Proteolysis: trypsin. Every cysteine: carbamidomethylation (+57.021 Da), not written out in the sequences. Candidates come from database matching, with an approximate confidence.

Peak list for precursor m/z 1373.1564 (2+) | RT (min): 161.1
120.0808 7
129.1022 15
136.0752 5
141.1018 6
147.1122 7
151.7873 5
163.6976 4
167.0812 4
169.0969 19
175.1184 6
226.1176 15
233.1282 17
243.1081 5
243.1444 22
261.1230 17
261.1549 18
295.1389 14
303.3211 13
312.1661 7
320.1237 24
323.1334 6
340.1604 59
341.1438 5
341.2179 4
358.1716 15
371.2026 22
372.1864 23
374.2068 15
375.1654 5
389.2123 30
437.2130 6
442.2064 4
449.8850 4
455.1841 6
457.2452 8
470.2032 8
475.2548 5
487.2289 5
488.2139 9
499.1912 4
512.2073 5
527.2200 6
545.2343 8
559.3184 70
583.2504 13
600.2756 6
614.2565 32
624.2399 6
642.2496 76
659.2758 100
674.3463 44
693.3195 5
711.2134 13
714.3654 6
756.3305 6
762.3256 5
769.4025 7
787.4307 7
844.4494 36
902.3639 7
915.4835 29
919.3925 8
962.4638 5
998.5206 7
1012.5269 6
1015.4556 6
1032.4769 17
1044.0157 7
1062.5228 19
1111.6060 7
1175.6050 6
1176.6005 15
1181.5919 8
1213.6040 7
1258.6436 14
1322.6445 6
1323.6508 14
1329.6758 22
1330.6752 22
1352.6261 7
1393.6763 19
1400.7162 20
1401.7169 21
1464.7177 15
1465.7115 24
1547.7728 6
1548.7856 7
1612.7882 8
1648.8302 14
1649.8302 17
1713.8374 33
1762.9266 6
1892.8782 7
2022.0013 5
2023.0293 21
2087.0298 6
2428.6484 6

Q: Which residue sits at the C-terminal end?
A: That is lysine (K).

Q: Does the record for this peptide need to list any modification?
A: Yes, report oxidation on M17.

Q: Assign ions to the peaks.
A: 147.11 y1 +K | 261.15 y2 +N | 1176.60 y11 | 1323.65 y12 +F | 1465.71 y14 +AA | 1612.79 y15 +F | 1713.84 y16 +T | 2087.03 y19 +PYL | 1044.02 y19++ | 1213.60 y23++ | 320.12 b3 +FGD | 488.21 b5 +PA | 545.23 b6 +G | 659.28 b7 +N | 756.33 b8 +P | 919.39 b9 +Y | 1032.48 b10 +L | 129.10 y1-H2O | 243.14 y2-H2O | 372.19 y3-H2O | 1762.93 y17-CH4SO | 470.20 b5-H2O | 527.22 b6-H2O | 642.25 b7-NH3 | 902.36 b9-NH3 | 1015.46 b10-NH3 | 226.12 int(PAG) | 243.11 int(AGN) | 340.16 int(PAGN) | 341.14 int(GDPA) | 374.21 int(PYL) | 375.17 int(NPY) | 437.21 int(PAGNP) | 475.25 int(PYLT) | 600.28 int(PAGNPY) | 120.08 imm F | 136.08 imm Y

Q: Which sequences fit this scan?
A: FGDPAGNPYLTFAAFLM[+15.9949]AGLDGIENK, 90%

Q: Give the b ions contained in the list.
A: b3, b5, b6, b7, b8, b9 and b10.